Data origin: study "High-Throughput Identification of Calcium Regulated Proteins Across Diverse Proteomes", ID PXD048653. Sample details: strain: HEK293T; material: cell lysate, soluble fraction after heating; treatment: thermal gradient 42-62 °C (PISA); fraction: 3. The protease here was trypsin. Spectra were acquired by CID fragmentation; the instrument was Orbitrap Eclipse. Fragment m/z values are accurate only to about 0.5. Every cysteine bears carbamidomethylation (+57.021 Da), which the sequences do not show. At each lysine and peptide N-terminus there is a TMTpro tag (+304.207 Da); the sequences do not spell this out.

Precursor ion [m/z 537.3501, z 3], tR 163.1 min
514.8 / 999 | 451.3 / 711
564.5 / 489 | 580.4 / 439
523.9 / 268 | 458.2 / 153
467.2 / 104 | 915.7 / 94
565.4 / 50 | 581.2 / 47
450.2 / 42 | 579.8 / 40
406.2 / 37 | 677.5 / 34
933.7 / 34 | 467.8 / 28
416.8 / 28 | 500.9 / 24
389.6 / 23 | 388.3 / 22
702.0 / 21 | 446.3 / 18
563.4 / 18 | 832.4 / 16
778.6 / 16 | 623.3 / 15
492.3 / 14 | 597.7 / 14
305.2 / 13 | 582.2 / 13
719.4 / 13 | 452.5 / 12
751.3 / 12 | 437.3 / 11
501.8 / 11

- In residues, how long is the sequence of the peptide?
  Residue count: 9.

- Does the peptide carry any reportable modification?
  No modification to report.

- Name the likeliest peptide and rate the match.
  ATELLTLLK
Probability: 99%
Other candidates: none found

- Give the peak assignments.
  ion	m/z
b7-H2O++	514.8
y1+	451.3
y2+	564.5
b8++	580.4
b7++	523.9
b6-H2O++	458.2
b6++	467.2
b6-H2O+	915.7
y2+ M+1	565.4
y3+	677.5
b6+	933.7
b5++	416.8
y4+	778.6
b4+	719.4
y1+ M+1	452.5

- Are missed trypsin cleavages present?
  Zero.

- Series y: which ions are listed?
  y1, y2, y3 and y4.

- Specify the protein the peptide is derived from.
  AP-5 complex subunit zeta-1 (AP5Z1, O43299), residues 751 to 759.

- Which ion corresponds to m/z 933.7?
  The ion observed at m/z 933.7 is b6+. It represents the first 6 residues (ATELLT), charge 1+.